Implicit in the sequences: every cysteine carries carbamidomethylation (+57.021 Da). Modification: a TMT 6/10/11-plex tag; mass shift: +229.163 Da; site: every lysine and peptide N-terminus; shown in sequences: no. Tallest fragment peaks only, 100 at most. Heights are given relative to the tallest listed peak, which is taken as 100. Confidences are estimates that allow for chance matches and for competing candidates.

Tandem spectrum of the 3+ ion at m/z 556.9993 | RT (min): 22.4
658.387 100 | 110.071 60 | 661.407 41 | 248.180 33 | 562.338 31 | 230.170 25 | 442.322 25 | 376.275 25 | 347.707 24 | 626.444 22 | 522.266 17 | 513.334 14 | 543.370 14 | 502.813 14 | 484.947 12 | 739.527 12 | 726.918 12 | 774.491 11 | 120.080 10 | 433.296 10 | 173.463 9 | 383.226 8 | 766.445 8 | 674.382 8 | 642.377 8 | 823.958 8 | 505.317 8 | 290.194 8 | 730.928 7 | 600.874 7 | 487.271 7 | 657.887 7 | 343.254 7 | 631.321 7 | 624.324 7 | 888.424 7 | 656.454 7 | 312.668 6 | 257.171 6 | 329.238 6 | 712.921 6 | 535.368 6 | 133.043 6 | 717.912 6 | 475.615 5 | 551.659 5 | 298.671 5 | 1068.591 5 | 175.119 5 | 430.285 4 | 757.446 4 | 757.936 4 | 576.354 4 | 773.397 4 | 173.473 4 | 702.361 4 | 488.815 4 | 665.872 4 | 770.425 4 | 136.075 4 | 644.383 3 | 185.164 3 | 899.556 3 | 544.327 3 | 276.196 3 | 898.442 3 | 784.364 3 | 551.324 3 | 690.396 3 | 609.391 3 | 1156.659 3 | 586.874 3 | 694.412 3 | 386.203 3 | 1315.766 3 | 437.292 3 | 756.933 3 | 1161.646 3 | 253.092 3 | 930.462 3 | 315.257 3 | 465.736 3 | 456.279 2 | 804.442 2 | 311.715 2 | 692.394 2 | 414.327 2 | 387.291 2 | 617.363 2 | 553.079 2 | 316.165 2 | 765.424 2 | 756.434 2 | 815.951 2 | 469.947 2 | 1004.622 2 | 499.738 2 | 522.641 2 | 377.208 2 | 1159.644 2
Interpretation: LVIALCQEHK
Confidence: confident, 99%
Modified residues: only the fixed ones
Chemical formula: C69[13C]8H131N17[15N]2O19S
Intensity explained: 28%
Backbone bonds with an ion: 8 of 9
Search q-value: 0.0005
Source protein: 40S ribosomal protein S12 (CTHT_0070080, G0SHH9)
Position in protein: 76-85
Protein's organism: Chaetomium thermophilum
Order not shown by the fragments: I3-A4
Ions assigned: immonium H = 110.071, immonium C(cam) = 133.043, intact tag = 230.170, y2^2+ = 257.171, a1 = 315.257, b1 = 343.254, y1 = 376.275, y4-NH3^2+ = 377.208, a2 = 414.327, b2 = 442.322, y5^2+ = 465.736, y2 = 513.334, precursor-NH3^3+ = 551.324, precursor-NH3^3+ isotope = 551.659, b4 = 626.444, y3 = 642.377, b5 = 739.527, b6 = 899.556, y5 = 930.462, b8 = 1156.659

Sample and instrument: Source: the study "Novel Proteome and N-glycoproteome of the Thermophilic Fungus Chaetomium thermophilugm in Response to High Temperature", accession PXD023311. The sample derives from Thermochaetoides thermophila. Sample conditions: strain: CGMCC 3.17990; material: mycelium; medium: CCM medium; time: 3 days growth; temperature: 30, 50 and 55 °C mixed in one TMT set; fraction: 18. Protease used: trypsin. The peptide ions were fragmented by HCD; the mass spectrometer was Q Exactive Plus.